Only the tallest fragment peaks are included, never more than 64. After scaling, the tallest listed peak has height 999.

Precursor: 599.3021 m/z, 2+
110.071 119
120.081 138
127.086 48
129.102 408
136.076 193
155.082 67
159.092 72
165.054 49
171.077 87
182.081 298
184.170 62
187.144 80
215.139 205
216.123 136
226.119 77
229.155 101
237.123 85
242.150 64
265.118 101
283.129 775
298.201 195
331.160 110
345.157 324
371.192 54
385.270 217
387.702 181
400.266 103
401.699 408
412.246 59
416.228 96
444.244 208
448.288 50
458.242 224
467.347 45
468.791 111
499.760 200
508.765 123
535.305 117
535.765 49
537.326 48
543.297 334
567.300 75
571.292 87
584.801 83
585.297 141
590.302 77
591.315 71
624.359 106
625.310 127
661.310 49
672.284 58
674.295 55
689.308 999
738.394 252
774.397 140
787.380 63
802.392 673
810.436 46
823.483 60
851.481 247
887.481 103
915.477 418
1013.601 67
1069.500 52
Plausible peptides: {"KFM[Oxidation]EHIITY": "99%"}
Elemental formula: C56H84N12O15S
Precursor mass error: -0.3 ppm
Explained intensity: 62%
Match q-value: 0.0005
Source protein: Phosphatidate phosphatase LPIN2 (LPIN2, Q92539)
Taxon: Homo sapiens
Fragment annotation: y1 at 182.081; y2 at 283.129; y8 at 1069.500; b5 at 689.308; b5^2 at 345.157; b6 at 802.392; b6^2 at 401.699; b7 at 915.477; b7^2 at 458.242; b8^2 at 508.765; y2-18 at 265.118; b5-64 at 625.310; b5-17 at 672.284; b6-64 at 738.394; b7-64 at 851.481; b8-18^2 at 499.760; a5 at 661.310; a6 at 774.397; a7 at 887.481; precursor-64^2 at 567.300; precursor-18^2 at 590.302; IT-28 internal at 187.144; IT internal at 215.139; imm H at 110.071; imm F at 120.081; imm Y at 136.076

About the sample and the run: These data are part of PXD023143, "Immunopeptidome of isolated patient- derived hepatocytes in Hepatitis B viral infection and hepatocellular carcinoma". This sample is of Homo sapiens origin. Recorded for this sample: extract: HLA-I bound peptides (immunoprecipitation). Undigested sample; no protease applied. The peptide ions were fragmented by HCD; the mass spectrometer was Orbitrap Fusion Lumos.